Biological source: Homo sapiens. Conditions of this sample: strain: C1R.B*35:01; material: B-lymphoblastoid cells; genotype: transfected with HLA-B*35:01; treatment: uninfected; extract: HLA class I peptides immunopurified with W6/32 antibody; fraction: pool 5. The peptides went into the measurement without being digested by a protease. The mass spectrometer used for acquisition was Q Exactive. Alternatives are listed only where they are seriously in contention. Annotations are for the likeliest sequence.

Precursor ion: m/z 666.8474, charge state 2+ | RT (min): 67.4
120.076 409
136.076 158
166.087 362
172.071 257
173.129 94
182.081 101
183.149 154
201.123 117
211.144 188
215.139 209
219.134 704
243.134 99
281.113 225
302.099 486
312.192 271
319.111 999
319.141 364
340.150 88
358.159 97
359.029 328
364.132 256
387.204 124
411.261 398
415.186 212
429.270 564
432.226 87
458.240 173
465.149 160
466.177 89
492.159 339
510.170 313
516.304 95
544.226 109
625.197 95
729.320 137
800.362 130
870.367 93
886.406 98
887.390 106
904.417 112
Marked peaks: 219.134: y2; 429.270: y4; 516.304: y5; 172.071: b2; 319.141: b3; 432.226: b4; 904.417: b9; 201.123: y2-H2O; 411.261: y4-H2O; 729.320: b7-NH3; 800.362: b8-NH3; 886.406: b9-H2O; 887.390: b9-NH3; 312.192: internal-PLT
ID: GNFLANEASPLTV
Match confidence: 99%
Elemental formula: C59H93N15O20
Explained intensity: 37%
Source protein: V-type proton ATPase subunit d 1 (ATP6V0D1, P61421)
Observed mass: 1331.680 Da
Residues the ladder does not order: G1-N2, A5-A8, P10-L11, T12-V13